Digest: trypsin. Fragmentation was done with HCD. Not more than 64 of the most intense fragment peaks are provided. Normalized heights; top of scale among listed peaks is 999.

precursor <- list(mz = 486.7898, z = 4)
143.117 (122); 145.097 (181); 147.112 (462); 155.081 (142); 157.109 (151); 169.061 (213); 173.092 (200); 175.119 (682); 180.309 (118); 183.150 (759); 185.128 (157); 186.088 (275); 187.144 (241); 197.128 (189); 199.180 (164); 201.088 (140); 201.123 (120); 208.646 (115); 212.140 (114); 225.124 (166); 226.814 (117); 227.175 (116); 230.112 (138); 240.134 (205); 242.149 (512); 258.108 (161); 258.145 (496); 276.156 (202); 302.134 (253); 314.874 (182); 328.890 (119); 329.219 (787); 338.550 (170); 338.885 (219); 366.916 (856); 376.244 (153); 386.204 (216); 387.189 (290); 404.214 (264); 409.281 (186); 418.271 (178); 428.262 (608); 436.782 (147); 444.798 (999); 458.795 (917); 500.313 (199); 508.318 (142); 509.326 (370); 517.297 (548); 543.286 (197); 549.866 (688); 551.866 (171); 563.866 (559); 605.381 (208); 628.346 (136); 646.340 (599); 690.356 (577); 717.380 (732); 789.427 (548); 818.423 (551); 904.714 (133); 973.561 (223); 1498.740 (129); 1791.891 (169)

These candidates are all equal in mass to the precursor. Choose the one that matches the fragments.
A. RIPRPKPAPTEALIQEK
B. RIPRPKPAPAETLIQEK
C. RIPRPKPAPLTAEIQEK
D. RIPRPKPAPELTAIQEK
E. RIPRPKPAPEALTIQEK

(C)
Per candidate, the matched b and y ions number 7 for A, 7 for B, 12 for C, 7 for D and 7 for E.

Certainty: 99%
Ion assignments: 458.80 [b8 2+], 717.38 [y6], 175.12 [b4 3+], 646.34 [y5], 563.87 [b10 2+], 818.42 [y7], 517.30 [y4], 258.15 [y2-H2O], 147.11 [y1], 387.19 [y3-NH3], 404.21 [y3], 302.13 [int. TAE], 386.20 [y3-H2O], 605.38 [b11-H2O 2+], 276.16 [y2], 338.55 [b9 3+], 376.24 [b10 3+]
Probable co-eluting peptide: GQVFDVGPR (2+, m/z 487.76): 186.09 [b2], 428.26 [y4], 543.29 [y5], 690.36 [y6], 789.43 [y7]